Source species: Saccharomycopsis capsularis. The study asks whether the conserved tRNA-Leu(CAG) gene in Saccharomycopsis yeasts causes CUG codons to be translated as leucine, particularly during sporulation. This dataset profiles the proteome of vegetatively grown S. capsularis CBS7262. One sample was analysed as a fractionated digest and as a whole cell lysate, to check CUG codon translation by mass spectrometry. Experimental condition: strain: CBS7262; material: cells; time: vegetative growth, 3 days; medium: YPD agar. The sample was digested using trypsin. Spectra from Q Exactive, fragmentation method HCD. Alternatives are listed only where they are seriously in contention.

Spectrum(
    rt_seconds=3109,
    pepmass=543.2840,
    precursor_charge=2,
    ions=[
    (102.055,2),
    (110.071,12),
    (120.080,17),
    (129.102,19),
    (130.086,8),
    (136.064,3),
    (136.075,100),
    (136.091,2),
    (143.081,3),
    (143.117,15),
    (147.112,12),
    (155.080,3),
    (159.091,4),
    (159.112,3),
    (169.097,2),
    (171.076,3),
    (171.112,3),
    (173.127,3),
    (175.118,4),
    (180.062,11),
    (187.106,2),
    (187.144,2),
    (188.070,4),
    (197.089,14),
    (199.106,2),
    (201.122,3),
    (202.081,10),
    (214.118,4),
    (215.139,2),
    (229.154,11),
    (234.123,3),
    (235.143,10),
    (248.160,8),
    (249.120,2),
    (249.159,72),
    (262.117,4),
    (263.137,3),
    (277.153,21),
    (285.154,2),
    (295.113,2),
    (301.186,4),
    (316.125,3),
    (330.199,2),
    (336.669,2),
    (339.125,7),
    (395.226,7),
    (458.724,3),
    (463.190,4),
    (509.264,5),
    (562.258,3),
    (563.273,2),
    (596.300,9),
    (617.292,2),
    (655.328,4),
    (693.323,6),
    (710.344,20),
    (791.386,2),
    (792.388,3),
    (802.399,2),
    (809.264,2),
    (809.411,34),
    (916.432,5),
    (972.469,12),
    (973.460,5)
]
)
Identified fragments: imm F 120.08 | y1-H2O 129.10 | y1-NH3 130.09 | imm Y 136.08 | y1 147.11 | int NS 202.08 | int VN 214.12 | int NF-CO 234.12 | int YV-CO 235.14 | y2 248.16 | int FT 249.12 | a2 249.16 | int NF 262.12 | int YV 263.14 | b2 277.15 | int NSN 316.13 | y3 395.23 | int NSNF 463.19 | y4 509.26 | y5 596.30 | y6-NH3 693.32 | y6 710.34 | y7-NH3 792.39 | y7 809.41 | y8 972.47
Leading candidate: LYVNSNFTK, 0.99
Chemical formula: C50H76N12O15
Calculated mass: 1084.5553 Da
Share of listed intensity explained: 71%
Backbone bonds with an ion: 8 of 8
From protein: Alpha-1,3/1,6-mannosyltransferase ALG2 (DASC09_033920, A0AAV5QNF8)
Protein positions: 183-191
Residues whose order the peaks leave open: none